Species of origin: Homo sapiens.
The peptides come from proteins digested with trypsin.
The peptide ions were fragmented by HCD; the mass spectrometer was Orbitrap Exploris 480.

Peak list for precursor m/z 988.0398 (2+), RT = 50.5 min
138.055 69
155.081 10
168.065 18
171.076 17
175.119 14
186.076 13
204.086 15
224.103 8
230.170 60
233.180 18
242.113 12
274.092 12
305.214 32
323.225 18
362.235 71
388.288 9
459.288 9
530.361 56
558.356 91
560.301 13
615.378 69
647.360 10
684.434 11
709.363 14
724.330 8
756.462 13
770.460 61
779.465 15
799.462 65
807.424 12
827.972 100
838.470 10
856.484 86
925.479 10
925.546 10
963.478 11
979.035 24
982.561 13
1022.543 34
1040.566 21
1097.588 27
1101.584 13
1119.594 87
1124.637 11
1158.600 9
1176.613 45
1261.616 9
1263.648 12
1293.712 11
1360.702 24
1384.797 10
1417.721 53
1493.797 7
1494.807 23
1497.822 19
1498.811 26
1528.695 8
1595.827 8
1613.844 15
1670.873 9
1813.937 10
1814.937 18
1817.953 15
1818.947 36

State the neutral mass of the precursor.
It is 1974.065 Da, since (m/z − 1.00728) × 2 gives that value.

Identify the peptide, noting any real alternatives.
[TMTpro]-GPVGPSGPPGK[TMTpro]DGTSG (0.99)

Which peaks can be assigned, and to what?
{"1022.543": "y8", "1119.594": "y9 +P", "560.301": "y9++", "1176.613": "y10 +G", "1263.648": "y11 +S", "1360.702": "y12 +P", "1417.721": "y13 +G", "709.363": "y13++", "1613.844": "y15 +PV", "807.424": "y15++", "362.235": "b1 +[TMTpro]-G", "459.288": "b2 +P", "558.356": "b3 +V", "615.378": "b4 +G", "799.462": "b6 +PS", "856.484": "b7 +G", "770.460": "b11++", "827.972": "b12++ +D", "1101.584": "y9-H2O", "1158.600": "y10-H2O", "1595.827": "y15-H2O", "838.470": "b7-H2O", "530.361": "a3", "979.035": "precursor-H2O++", "155.081": "int(GP)", "224.103": "int(GPS-H2O)", "242.113": "int(GPS)", "684.434": "int(PPGK[TMTpro])", "305.214": "intact tag"}

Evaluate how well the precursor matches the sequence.
Against the calculated m/z of 988.0407, the error is -0.9 ppm.

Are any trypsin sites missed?
1 found, after K11.

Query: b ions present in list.
b1, b2, b3, b4, b6, b7, b11 and b12.

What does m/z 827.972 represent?
Peak at m/z 827.972, assigned b12++: the first 12 residues (GPVGPSGPPGKD), charge 2+.